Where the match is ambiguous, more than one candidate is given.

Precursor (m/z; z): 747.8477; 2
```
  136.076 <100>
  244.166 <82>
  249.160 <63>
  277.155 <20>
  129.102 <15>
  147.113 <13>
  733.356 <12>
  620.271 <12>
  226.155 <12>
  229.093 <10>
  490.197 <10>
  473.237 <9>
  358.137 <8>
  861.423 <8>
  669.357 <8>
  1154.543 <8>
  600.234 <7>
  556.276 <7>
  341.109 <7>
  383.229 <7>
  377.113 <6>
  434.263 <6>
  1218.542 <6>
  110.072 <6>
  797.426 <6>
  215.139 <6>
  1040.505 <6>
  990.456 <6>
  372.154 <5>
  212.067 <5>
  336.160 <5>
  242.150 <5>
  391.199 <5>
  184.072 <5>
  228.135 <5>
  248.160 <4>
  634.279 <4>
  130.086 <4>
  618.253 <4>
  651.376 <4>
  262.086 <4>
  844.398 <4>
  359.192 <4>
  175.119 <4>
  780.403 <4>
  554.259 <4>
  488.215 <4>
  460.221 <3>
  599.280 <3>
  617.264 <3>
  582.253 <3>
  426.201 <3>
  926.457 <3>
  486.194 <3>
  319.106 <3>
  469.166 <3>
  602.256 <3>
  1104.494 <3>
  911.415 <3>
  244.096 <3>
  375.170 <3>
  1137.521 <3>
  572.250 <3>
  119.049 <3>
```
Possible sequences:
1) YLNNEQLM(+15.99)NDPK	0.99
Modified residues: oxidation on M8; Formula: C63H99N17O23S; Calculated mass: 1493.6820 Da; Precursor mass error: -0.8 ppm; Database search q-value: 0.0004; Taxon: Spodoptera frugiperda
Fragment matches: 147.113 -> y1 +K, 244.166 -> y2 +P, 359.192 -> y3 +D, 473.237 -> y4 +N, 620.271 -> y5 +M(+15.99), 733.356 -> y6 +L, 990.456 -> y8 +EQ, 1104.494 -> y9 +N, 1218.542 -> y10 +N, 277.155 -> b2 +YL, 391.199 -> b3 +N, 634.279 -> b5 +NE, 129.102 -> y1-H2O, 130.086 -> y1-NH3, 226.155 -> y2-H2O, 556.276 -> y5-CH4SO, 602.256 -> y5-H2O, 669.357 -> y6-CH4SO, 926.457 -> y8-CH4SO, 1040.505 -> y9-CH4SO, 1154.543 -> y10-CH4SO, 488.215 -> b4-NH3, 249.160 -> a2, 228.135 -> int. LN, 229.093 -> int. NN, 242.150 -> int. QL, 262.086 -> int. M(+15.99)N, 358.137 -> int. NNE, 372.154 -> int. NEQ, 375.170 -> int. LM(+15.99)N, 377.113 -> int. M(+15.99)ND, 486.194 -> int. NNEQ, 490.197 -> int. LM(+15.99)ND, 136.076 -> Imm-Y

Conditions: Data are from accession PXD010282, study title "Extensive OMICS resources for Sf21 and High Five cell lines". Species in the dataset: Spodoptera frugiperda and Trichoplusia ni. Conditions of this sample: strain: Sf21; material: cells; extract: tryptic peptides, high pH reversed-phase prefractionated; method: MaxQuant Andromeda peak list, HCD FTMS. Protease for the digest: trypsin. These are deconvoluted peaks, so an ion of higher charge, the precursor included, can appear at its 1+ m/z.